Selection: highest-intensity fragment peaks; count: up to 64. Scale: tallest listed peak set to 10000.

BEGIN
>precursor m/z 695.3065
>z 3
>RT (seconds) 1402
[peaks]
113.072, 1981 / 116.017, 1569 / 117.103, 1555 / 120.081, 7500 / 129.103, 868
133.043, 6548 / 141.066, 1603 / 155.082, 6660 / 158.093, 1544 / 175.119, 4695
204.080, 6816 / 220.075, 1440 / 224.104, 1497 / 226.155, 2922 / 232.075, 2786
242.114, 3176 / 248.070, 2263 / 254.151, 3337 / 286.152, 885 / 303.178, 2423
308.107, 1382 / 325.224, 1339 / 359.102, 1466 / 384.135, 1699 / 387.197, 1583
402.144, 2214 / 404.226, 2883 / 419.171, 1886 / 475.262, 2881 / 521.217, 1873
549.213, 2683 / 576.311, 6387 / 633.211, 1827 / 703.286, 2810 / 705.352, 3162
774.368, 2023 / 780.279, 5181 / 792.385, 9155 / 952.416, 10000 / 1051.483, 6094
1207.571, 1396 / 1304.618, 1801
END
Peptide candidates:
#1 C(cam)APGSC(cam)FPGVVC(cam)SETATGAR | 99%
Chemical formula: C84H134N26O30S3 | Calculated monoisotopic mass: 2082.8921 Da | Matched intensity: 84% | Bond coverage: 13 of 19 | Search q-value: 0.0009 | Observed mass: 2082.898 Da | Peptide ends: one end was not made by the enzyme | Order not shown by the fragments: C1-A2, P3-C6, G9-V10, G18-A19
What each peak is:
- 175.119: y1+ +R
- 303.178: y3+ +GA
- 404.226: y4+ +T
- 475.262: y5+ +A
- 576.311: y6+ +T
- 705.352: y7+ +E
- 792.385: y8+ +S
- 952.416: y9+ +C(cam)
- 1051.483: y10+ +V
- 1207.571: y12+ +GV
- 1304.618: y13+ +P
- 232.075: b2+ +C(cam)A
- 633.211: b6+
- 780.279: b7+ +F
- 158.093: y1-NH3+
- 286.152: y3-NH3+
- 387.197: y4-NH3+
- 774.368: y8-H2O+
- 133.043: a1+
- 204.080: a2+
- 155.082: internal-PG
- 220.075: internal-SC(cam)-CO
- 224.104: internal-PGS-H2O
- 242.114: internal-PGS
- 248.070: internal-SC(cam)
- 254.151: internal-PGV
- 308.107: internal-C(cam)F
- 402.144: internal-PGSC(cam)
- 549.213: internal-PGSC(cam)F
- 120.081: immonium F

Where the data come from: Taxon: Mus musculus. Experimental condition: material: plantaris tendon; genotype: wild type; treatment: mechanical overload; time: 7 days overload; extract: 4 M guanidine-HCl soluble fraction. Enzyme used for proteolysis: trypsin. Instrument | Q Exactive.